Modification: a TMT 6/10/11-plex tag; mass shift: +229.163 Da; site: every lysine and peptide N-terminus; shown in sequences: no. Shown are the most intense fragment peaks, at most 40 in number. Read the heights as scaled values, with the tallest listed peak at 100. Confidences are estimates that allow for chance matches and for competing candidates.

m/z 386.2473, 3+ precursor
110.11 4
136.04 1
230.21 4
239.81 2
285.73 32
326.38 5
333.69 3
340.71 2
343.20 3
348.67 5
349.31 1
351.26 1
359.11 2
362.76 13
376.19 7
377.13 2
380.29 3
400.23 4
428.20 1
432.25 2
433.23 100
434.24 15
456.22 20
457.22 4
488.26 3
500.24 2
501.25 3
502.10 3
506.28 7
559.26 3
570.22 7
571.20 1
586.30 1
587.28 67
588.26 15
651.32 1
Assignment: IINDLLAR (confidence 0.80) / other (confidence 0.20)
Precursor neutral mass: 1155.720 Da
Fragment ions: 587.28 -> y5; 456.22 -> b2 or b6^2; 588.26 -> y5 isotope; 380.29 -> precursor-H2O^3

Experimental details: Organism(s): Homo sapiens. The sample: strain: HEK293T; material: cells; extract: streptavidin pull-down of biotinylated proteins; mixed conditions: BioID2 alone, BioID2-polyGP, -polyGA, -polyPA, -polyGR, -polyPR, pools. Digestion enzyme: trypsin. Fragmentation was carried out by CID, with Orbitrap Fusion Lumos as the instrument. MS2 resolution: low (0.5 m/z tolerance).